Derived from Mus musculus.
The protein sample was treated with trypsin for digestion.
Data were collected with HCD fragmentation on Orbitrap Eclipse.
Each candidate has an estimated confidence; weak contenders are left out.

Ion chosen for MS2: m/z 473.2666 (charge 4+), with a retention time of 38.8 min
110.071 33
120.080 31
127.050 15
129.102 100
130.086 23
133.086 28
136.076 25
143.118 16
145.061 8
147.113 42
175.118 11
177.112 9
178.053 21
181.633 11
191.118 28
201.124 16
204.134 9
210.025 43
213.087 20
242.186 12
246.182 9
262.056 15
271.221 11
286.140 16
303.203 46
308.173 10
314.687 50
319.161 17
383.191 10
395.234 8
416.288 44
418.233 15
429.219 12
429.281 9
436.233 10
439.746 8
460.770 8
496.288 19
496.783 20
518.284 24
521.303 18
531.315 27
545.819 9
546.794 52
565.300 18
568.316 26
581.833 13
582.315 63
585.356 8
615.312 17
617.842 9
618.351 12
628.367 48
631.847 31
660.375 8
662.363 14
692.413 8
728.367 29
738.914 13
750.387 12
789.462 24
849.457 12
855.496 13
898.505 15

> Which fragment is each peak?
* 147.113 = y1
* 246.182 = y2
* 303.203 = y3
* 416.288 = y4
* 531.315 = y5
* 628.367 = y6
* 314.687 = y6 2+
* 855.496 = y9
* 496.783 = y10 2+
* 581.833 = y12 2+
* 738.914 = y16 2+
* 286.140 = b3
* 615.312 = b7
* 898.505 = b10
* 518.284 = b11 2+
* 546.794 = b12 2+
* 582.315 = b13 2+
* 631.847 = b14 2+
* 129.102 = y1-H2O
* 130.086 = y1-NH3
* 145.061 = a2
* 213.087 = int PD
* 242.186 = int LK
* 308.173 = int GLH
* 383.191 = int AVPD
* 110.071 = Imm-H

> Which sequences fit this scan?
1) GDLKGSGLGLHGAVPDIGVK [almost certain]

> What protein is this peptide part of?
AHNAK nucleoprotein (Ahnak, E9Q616), residues 5298 to 5317.

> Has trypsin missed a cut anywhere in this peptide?
After K4; 1 in total.

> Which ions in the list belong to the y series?
y1, y2, y3, y4, y5, y6, y9, y10, y12 and y16.

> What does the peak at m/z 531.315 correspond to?
m/z 531.315 is assigned as y5, that is, the last 5 residues (DIGVK), charge 1+.